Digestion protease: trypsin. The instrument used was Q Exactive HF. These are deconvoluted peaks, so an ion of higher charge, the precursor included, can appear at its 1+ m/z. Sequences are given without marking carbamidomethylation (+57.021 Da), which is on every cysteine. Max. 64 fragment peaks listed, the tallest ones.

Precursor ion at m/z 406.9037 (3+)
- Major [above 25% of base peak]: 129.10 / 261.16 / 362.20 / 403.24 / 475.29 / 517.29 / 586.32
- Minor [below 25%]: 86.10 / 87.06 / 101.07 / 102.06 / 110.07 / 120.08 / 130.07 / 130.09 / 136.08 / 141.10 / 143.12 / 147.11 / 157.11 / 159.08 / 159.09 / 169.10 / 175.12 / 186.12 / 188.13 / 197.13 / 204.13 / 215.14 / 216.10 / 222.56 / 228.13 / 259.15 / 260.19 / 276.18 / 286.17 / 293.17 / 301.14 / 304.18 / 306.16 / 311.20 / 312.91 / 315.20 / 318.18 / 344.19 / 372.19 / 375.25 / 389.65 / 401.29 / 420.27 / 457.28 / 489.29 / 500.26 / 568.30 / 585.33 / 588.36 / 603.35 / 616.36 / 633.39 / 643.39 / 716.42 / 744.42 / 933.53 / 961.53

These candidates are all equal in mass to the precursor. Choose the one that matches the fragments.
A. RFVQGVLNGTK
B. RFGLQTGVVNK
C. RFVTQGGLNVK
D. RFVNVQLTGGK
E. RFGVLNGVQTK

Option: D; peptide: RFVNVQLTGGK. Matching the b and y ions to the spectrum gives 3 for A, 3 for B, 3 for C, 11 for D and 4 for E.

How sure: 0.99
Fragment assignments: y1+ +K at 147.11, y2+ +G at 204.13, y3+ +G at 261.16, y4+ +T at 362.20, y5+ +L at 475.29, y6+ +Q at 603.35, b2+ +RF at 304.18, b3+ +V at 403.24, b4+ +N at 517.29, b5+ +V at 616.36, b6+ +Q at 744.42, y1-H2O+ at 129.10, y1-NH3+ at 130.09, y2-H2O+ at 186.12, y4-H2O+ at 344.19, y5-H2O+ at 457.28, y6-H2O+ at 585.33, y6-NH3+ at 586.32, y6-H2O++ at 293.17, b4-NH3+ at 500.26, a2+ at 276.18, a3+ at 375.25, a4+ at 489.29, a5+ at 588.36, a6+ at 716.42, internal TG at 159.08, internal LT-H2O at 197.13, internal LT at 215.14, internal TGG at 216.10, internal VQ at 228.13, immonium L/I at 86.10, immonium N at 87.06, immonium Q at 101.07, immonium F at 120.08